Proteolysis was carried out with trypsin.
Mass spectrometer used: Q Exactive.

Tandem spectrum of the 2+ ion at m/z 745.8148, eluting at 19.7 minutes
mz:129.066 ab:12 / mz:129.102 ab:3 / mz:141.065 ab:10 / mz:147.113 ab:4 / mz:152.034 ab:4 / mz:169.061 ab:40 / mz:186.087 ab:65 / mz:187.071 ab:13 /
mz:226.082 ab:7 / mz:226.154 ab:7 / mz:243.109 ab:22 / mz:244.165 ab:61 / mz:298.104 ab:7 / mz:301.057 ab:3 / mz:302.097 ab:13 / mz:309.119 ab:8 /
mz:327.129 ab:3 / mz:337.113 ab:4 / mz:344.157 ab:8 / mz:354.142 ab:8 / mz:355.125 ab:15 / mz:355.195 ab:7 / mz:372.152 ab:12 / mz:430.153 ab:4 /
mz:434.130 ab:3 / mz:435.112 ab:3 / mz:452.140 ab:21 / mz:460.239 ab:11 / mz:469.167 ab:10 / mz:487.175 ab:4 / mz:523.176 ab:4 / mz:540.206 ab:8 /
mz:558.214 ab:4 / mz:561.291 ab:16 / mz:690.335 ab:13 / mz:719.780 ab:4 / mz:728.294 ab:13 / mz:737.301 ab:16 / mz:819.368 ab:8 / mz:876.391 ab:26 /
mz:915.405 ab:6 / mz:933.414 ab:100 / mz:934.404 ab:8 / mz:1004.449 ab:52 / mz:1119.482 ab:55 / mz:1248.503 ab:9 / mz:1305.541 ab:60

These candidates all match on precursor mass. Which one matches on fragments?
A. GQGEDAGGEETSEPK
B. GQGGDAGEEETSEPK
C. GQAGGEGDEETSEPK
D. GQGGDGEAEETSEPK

Answer: A
Matched b and y ions per candidate: 17 for A, 10 for B, 9 for C and 10 for D.

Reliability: secure
Identified fragments: internal AG at 129.066, y1-H2O at 129.102, y1 at 147.113, b2-NH3 at 169.061, b2 at 186.087, internal GE at 187.071, b3-NH3 at 226.082, y2-H2O at 226.154, b3 at 243.109, y2 at 244.165, internal GED at 302.097, a4 at 344.157, b4-H2O at 354.142, b4-NH3 at 355.125, y3-H2O at 355.195, b4 at 372.152, internal QGED at 430.153, y4 at 460.239, b5-H2O at 469.167, b5 at 487.175, b6-H2O at 540.206, b6 at 558.214, y5 at 561.291, y6 at 690.335, precursor-NH3(2+) at 737.301, y7 at 819.368, y8 at 876.391, y9-H2O at 915.405, y9 at 933.414, y10 at 1004.449, y11 at 1119.482, y12 at 1248.503, y13 at 1305.541